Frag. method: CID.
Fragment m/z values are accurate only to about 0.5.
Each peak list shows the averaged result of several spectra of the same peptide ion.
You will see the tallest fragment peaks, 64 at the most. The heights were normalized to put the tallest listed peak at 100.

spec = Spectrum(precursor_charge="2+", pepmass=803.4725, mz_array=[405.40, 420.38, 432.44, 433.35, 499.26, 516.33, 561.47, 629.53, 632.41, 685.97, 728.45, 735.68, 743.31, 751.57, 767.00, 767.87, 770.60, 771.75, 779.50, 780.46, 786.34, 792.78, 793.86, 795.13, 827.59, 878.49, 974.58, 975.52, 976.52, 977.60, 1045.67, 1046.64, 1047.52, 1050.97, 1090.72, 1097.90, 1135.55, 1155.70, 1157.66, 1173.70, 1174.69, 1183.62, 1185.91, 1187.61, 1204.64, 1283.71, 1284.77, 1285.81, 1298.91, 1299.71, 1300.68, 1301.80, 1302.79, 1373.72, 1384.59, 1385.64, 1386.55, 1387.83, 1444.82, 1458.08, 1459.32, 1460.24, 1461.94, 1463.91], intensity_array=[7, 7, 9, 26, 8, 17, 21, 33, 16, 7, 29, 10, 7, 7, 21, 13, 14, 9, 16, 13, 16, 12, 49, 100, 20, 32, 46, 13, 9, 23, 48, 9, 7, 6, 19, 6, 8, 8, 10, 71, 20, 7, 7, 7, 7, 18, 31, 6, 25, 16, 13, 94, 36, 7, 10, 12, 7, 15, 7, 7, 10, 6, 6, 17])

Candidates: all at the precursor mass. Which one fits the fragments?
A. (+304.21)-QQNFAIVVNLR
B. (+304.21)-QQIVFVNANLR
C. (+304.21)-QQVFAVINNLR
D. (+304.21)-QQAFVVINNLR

Option: D; peptide: (+304.21)-QQAFVVINNLR. Series b and y, matched ions: 5 for A, 6 for B, 11 for C and 15 for D.

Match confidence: 0.99
Assigned peaks: 516.33 [y4]; 629.53 [y5 +I]; 728.45 [y6 +V]; 827.59 [y7 +V]; 974.58 [y8 +F]; 1045.67 [y9 +A]; 1173.70 [y10 +Q]; 433.35 [b1 +(+304.21)-Q]; 561.47 [b2 +Q]; 632.41 [b3 +A]; 779.50 [b4 +F]; 878.49 [b5 +V]; 977.60 [b6 +V]; 1090.72 [b7 +I]; 1204.64 [b8 +N]; 499.26 [y4-NH3]; 1155.70 [y10-H2O]; 1187.61 [b8-NH3]; 1301.80 [b9-NH3]; 405.40 [a1]; 751.57 [a4]; 975.52 [y8 13C]; 1046.64 [y9 13C]; 1174.69 [y10 13C]; 1302.79 [b9-NH3 13C]